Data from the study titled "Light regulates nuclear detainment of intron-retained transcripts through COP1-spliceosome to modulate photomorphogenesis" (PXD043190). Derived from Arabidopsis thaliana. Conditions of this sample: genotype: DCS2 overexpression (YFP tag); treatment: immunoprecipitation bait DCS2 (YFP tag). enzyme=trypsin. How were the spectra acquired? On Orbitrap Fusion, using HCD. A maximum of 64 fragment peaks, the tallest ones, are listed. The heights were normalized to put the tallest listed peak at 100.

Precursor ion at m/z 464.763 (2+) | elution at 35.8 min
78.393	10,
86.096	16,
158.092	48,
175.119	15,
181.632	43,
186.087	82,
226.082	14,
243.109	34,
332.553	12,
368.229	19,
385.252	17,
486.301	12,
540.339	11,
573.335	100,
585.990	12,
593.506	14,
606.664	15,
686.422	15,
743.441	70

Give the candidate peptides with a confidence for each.
NAGISTPLR [99%]

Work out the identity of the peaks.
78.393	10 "?",
86.096	16 "immonium L/I",
158.092	48 "a2+",
175.119	15 "y1+",
181.632	43 "?",
186.087	82 "b2+",
226.082	14 "b3-NH3+",
243.109	34 "b3+",
332.553	12 "?",
368.229	19 "y3-NH3+",
385.252	17 "y3+",
486.301	12 "y4+",
540.339	11 "?",
573.335	100 "y5+",
585.990	12 "?",
593.506	14 "?",
606.664	15 "?",
686.422	15 "y6+",
743.441	70 "y7+"